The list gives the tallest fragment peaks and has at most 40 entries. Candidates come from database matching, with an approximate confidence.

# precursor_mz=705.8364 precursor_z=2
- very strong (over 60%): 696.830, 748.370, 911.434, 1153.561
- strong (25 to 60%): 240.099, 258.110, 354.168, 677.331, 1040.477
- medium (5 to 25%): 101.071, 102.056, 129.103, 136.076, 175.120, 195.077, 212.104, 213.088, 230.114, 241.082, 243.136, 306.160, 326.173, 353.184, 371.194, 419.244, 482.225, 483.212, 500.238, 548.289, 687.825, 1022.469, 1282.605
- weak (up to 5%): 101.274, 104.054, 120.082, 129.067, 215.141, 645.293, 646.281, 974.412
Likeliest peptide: QELEYAEEIMR
Probability correct: 0.99
Modified residues: none | Molecular formula: C60H95N15O22S | Monoisotopic mass: 1409.6497 Da | Bond coverage: 10 of 10 | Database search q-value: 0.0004 | Protein: Putative pyruvate, phosphate dikinase regulatory protein (SAMN02745219_00018, A0A1M6A5T5) | Location: 247-257 | Order not shown by the fragments: none
Annotated peaks: 911.434 -> y7; 696.830 -> prec-H2O²⁺; 748.370 -> y6; 1153.561 -> y9; 1040.477 -> y8; 677.331 -> y5; 258.110 -> b2; 354.168 -> b3-NH3; 240.099 -> b2-H2O; 243.136 -> internal EL; 230.114 -> a2; 548.289 -> y4; 483.212 -> b4-NH3; 175.120 -> y1; 482.225 -> b4-H2O; 1022.469 -> y8-H2O; 102.056 -> imm. E; 371.194 -> b3; 353.184 -> b3-H2O; 101.071 -> a1; 419.244 -> y3; 241.082 -> b2-NH3; 136.076 -> imm. Y; 1282.605 -> y10; 306.160 -> y2; 500.238 -> b4; 215.141 -> internal EL-CO; 646.281 -> b5-NH3; 974.412 -> b8-H2O; 645.293 -> b5-H2O; 104.054 -> imm. M

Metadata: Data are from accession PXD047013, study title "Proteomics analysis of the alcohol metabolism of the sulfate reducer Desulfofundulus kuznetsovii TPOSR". Source species: Desulfofundulus sp. TPOSR. Recorded for this sample: strain: TPOSR (DSM 110707); genome: GCF_011393055.1; material: cells; time: mid-exponential phase. The peptides come from proteins digested with trypsin. Instrument = Orbitrap Exploris 480; fragmentation = HCD.